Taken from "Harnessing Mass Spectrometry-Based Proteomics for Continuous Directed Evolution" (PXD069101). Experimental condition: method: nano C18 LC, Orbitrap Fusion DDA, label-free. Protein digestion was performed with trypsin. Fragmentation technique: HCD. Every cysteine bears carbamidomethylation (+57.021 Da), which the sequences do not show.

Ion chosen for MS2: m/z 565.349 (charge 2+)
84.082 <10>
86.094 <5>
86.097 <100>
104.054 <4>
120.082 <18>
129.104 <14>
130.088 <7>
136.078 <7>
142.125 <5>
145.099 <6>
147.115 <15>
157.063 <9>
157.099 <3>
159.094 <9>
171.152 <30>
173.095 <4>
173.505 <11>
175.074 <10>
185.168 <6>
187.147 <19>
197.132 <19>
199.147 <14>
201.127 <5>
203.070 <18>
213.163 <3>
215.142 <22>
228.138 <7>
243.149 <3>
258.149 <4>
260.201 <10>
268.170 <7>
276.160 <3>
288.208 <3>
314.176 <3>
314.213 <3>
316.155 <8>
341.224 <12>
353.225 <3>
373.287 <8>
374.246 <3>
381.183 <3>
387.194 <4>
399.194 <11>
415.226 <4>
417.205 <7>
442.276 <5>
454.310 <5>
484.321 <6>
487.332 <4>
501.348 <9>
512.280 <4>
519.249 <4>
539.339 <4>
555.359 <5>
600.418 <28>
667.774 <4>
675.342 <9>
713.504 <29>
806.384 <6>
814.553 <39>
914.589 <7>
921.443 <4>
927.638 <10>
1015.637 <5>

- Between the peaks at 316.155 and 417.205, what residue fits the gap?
  Between the peaks lies a gap of 101.050, matching threonine (T), for which the residue mass is 101.048.

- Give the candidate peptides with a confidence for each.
  SDLTLVQILK
Confidence: very strong, 99%

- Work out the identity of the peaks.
  - Imm-K-NH3, 84.082
- Imm-L/I, 86.097
- y1-H2O, 129.104
- y1-NH3, 130.088
- y1, 147.115
- a2, 175.074
- internal LV-CO, 185.168
- internal LT-CO, 187.147
- internal LT-H2O, 197.132
- b2, 203.070
- internal LV, 213.163
- internal LT, 215.142
- internal VQ, 228.138
- y2, 260.201
- internal TLV, 314.213
- b3, 316.155
- internal LVQ, 341.224
- y3, 373.287
- b4-H2O, 399.194
- b4, 417.205
- internal TLVQ, 442.276
- internal LVQI, 454.310
- y4-NH3, 484.321
- y4, 501.348
- b5-H2O, 512.280
- y5, 600.418
- y6, 713.504
- y7, 814.553
- y8, 927.638

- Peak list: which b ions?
  b2, b3 and b4.

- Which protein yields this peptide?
  Exportin-1 (CRM1, P30822), residues 118 to 127.

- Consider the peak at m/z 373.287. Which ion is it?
  m/z 373.287 is y3: the last 3 residues (ILK), charge 1+.